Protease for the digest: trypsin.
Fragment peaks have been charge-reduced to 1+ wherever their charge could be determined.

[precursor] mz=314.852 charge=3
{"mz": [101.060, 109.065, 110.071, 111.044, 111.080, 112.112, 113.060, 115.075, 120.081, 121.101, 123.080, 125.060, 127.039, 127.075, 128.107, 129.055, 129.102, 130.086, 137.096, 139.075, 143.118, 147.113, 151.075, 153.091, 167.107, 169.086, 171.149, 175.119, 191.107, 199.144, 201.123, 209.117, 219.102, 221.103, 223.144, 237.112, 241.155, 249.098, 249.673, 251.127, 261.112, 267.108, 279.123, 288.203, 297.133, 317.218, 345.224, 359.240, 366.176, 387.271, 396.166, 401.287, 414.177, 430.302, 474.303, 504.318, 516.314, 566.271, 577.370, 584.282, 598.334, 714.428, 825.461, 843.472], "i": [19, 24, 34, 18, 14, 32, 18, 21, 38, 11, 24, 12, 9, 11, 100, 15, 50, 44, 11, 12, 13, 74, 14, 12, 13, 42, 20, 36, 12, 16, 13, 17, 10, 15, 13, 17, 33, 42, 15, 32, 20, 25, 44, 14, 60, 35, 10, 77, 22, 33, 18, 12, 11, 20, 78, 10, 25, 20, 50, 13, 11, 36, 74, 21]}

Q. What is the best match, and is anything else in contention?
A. VEHFLGIK
Confidence: secure

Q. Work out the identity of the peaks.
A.
Imm-H 110.071
Imm-F 120.081
y1-H2O 129.102
y1-NH3 130.086
y1 147.113
a2 201.123
y3 317.218
b3 366.176
int. EHF-H2O 396.166
int. EHF 414.177
y4 430.302
y5 577.370
y6 714.428
y7-H2O 825.461
y7 843.472

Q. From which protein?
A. SART-1 family protein DOT2 (LOC107768479, A0A1S3XTT6, Nicotiana tabacum), residues 899 to 906 (other genes whose proteins hold it: 1).